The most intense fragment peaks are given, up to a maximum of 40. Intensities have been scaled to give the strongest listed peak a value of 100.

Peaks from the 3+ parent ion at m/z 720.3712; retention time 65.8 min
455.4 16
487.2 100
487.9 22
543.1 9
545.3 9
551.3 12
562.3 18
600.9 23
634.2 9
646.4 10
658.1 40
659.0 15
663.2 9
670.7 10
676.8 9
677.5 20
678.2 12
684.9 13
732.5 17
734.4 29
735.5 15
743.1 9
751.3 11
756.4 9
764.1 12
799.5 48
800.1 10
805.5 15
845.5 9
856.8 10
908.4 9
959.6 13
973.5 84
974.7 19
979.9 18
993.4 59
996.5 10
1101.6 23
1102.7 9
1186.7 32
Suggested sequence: SNFNVAVLNVGAPAAGM[Oxidation]NAAVR
Estimated confidence: confident, 99%
Alternative assignments: none in contention
Formula: C92H151N29O29S; Precursor mass error: -1.6 ppm; Explained intensity: 78%; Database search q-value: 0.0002; Neutral mass: 2158.092 Da
Peak assignments:
  487.2 y10(2+)
  973.5 y10
  993.4 b21(2+)
  799.5 y17(2+)
  658.1 y14(2+)
  1186.7 b12
  734.4 y7
  600.9 y13(2+)
  1101.6 y12
  677.5 y6
  974.7 y10 M+1
  979.9 y20(2+)
  562.3 b5
  732.5 b7
  735.5 y7 M+1
  805.5 y8
  959.6 b9
  764.1 y16(2+)
  551.3 y12(2+)
  678.2 b14(2+)
  845.5 b8
  908.4 b19(2+)
  1102.7 y12 M+1
  545.3 b5-17

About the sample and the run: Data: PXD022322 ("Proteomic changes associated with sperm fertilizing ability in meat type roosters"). Sample source (organism): Gallus gallus. Sperm protein content of fertile (fertility above 70%) and subfertile (below 40%) meat-type roosters was compared by label-free GeLC-MS/MS. The aim was to find proteins linked to sperm fertilizing ability. Sample conditions: material: spermatozoa. The sample was digested using trypsin. Analysis was carried out on LTQ Orbitrap Velos. Fragment m/z values are accurate only to about 0.5.